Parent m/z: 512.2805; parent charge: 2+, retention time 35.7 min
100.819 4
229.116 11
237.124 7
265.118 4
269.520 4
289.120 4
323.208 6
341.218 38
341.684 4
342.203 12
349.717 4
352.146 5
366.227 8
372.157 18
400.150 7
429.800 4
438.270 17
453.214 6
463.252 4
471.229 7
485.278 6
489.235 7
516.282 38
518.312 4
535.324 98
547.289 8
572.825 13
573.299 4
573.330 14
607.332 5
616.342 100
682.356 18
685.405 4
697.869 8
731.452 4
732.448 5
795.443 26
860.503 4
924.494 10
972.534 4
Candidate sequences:
1. VEIM[+15.9949]PPPPK, probability 99%
Mods: oxidation on M4; Molecular formula: C47H78N10O13S; Share of listed intensity explained: 46%; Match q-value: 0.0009; Observed mass: 1022.546 Da; Residues whose order the peaks leave open: P7-K9
Fragment matches: 229.116 b2 | 323.208 y3-H2O | 341.218 y3 | 341.684 y6++ | 342.203 b3 | 438.270 y4 | 471.229 b4-H2O | 489.235 b4 | 535.324 y5 | 682.356 y6 | 795.443 y7 | 924.494 y8

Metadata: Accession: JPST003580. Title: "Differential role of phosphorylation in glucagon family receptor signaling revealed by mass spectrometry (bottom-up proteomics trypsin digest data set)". Material from Homo sapiens was analysed. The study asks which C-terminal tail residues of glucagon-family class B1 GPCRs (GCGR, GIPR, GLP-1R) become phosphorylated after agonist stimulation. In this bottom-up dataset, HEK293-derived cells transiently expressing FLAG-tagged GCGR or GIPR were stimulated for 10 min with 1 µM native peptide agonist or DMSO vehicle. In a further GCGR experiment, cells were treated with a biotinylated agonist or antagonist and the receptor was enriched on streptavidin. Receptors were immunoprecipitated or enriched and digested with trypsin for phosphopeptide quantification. Recorded for this sample: strain: FreeStyle 293-F; material: cells; treatment: biotinylated GCGR agonist; dose: 1 µM; time: 10 min. The digesting enzyme was trypsin.